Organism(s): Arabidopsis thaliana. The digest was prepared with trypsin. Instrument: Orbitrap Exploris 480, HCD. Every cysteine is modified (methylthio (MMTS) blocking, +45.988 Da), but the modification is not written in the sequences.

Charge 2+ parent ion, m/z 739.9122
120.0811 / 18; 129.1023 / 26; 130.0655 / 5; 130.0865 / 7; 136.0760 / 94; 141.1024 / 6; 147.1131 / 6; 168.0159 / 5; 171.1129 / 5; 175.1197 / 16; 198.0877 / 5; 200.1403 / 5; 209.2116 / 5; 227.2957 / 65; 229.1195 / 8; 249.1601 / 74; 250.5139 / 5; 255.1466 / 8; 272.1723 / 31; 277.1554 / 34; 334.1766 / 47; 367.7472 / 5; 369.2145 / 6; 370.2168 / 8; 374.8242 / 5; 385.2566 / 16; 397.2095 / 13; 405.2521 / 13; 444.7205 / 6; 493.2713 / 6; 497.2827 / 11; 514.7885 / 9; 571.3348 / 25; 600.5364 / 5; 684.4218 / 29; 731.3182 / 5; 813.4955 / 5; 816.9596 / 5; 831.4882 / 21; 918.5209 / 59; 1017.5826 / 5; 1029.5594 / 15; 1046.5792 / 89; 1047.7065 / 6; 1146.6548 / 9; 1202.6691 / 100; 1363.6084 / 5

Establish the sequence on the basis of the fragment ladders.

Precursor m/z = 739.9122, charge = 2+, neutral mass = 1477.810 Da.

y series read C-terminus first; origin at water plus a proton (19.018):
y1 175.1197: +156.1019 = R
y2 272.1723: +97.0526 = P
y3 385.2566: +113.0843 = L/I
y4 571.3348: +186.0782 = W
y5 684.4218: +113.0870 = L/I
y6 831.4882: +147.0664 = F
y7 918.5209: +87.0327 = S
y8 1046.5792: +128.0583 = Q
y? 1202.6691: +156.0899 = a gap consistent with R, or G + V
The last y ion falls 276.15 short of MH+, which corresponds to a gap consistent with L/I + Y

b ions in order from the N-terminus, measured from a proton (1.007):
b2 277.1554: +276.1481 = a gap consistent with L/I + Y
b3 334.1766: +57.0212 = G

Joining the ladders at b 334.1766 and y 1046.5792: 99.07 = V

Putting the steps together: <gap 276.1481>GVQSFLWLPR. This is not a full sequence. Any L could be I.

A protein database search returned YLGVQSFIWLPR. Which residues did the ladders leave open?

276.1481 Da is YL, whose residues add up to 276.147.
The whole peptide comes to 1477.808 Da, against 1477.810 measured.

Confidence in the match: high
What each peak is: 175.1197 = y1, 272.1723 = y2, 385.2566 = y3, 571.3348 = y4, 684.4218 = y5, 831.4882 = y6, 918.5209 = y7, 1046.5792 = y8, 1202.6691 = y10, 277.1554 = b2, 334.1766 = b3, 255.1466 = y2-NH3, 1029.5594 = y8-NH3, 514.7885 = y8-H2O++, 249.1601 = a2, 171.1129 = int. LG, 120.0811 = immonium F, 136.0760 = immonium Y